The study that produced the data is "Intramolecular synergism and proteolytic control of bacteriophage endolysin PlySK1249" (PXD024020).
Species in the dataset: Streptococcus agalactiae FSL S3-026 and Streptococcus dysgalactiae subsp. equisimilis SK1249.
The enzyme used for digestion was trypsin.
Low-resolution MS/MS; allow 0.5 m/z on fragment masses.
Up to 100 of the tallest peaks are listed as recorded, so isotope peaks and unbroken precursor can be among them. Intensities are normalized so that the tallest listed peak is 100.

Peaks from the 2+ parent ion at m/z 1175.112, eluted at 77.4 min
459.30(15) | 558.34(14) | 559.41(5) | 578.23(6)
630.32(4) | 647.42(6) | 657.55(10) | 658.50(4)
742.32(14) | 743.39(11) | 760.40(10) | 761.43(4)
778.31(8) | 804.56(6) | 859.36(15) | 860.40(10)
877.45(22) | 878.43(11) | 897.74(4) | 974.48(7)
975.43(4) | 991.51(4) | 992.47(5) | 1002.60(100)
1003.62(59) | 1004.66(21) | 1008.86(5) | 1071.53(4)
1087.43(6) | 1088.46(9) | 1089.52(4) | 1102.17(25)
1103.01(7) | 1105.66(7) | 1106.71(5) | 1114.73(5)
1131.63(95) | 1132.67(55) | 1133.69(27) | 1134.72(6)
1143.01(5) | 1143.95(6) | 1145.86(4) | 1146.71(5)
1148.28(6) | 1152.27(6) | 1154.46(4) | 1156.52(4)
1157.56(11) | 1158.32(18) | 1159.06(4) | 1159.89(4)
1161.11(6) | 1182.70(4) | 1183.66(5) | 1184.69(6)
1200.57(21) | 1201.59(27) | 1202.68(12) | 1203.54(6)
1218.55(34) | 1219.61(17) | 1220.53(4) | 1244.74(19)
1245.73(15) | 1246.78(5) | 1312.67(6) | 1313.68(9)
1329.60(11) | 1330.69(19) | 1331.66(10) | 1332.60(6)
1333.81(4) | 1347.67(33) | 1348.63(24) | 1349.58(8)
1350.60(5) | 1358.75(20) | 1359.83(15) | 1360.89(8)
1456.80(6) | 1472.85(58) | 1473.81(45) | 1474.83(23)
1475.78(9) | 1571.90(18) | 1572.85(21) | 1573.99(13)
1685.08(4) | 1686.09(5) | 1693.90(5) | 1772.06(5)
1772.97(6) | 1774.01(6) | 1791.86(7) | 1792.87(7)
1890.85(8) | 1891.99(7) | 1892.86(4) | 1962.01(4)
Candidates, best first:
1) EGFEDSLVNNIEPTFVVAQIK (99%)
Calculated monoisotopic mass: 2348.1900 Da | Cleavages seen: 13 of 20 | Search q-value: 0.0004 | Neutral mass: 2348.209 Da | Order not shown by the fragments: E1-D5, P13-T14, Q19-K21
Identified fragments: 459.30 = y4, 558.34 = y5, 657.55 = y6, 804.56 = y7, 1002.60 = y9, 1131.63 = y10, 1244.74 = y11, 1358.75 = y12, 1472.85 = y13, 1571.90 = y14, 1685.08 = y15, 1772.06 = y16, 578.23 = b5, 778.31 = b7, 877.45 = b8, 991.51 = b9, 1218.55 = b11, 1347.67 = b12, 1791.86 = b16, 1890.85 = b17, 1962.01 = b18, 760.40 = b7-H2O, 859.36 = b8-H2O, 974.48 = b9-NH3, 1087.43 = b10-H2O, 1088.46 = b10-NH3, 1200.57 = b11-H2O, 1201.59 = b11-NH3, 1329.60 = b12-H2O, 1330.69 = b12-NH3, 559.41 = y5 iso1, 658.50 = y6 iso1, 761.43 = b7-H2O iso1, 860.40 = b8-H2O iso1, 878.43 = b8 iso1, 975.43 = b9-NH3 iso1, 1003.62 = y9 iso1, 1089.52 = b10-NH3 iso1, 1132.67 = y10 iso1, 1202.68 = b11-NH3 iso1, 1219.61 = b11 iso1, 1245.73 = y11 iso1, 1331.66 = b12-NH3 iso1, 1348.63 = b12 iso1, 1359.83 = y12 iso1, 1473.81 = y13 iso1, 1572.85 = y14 iso1, 1686.09 = y15 iso1, 1772.97 = y16 iso1, 1792.87 = b16 iso1, 1891.99 = b17 iso1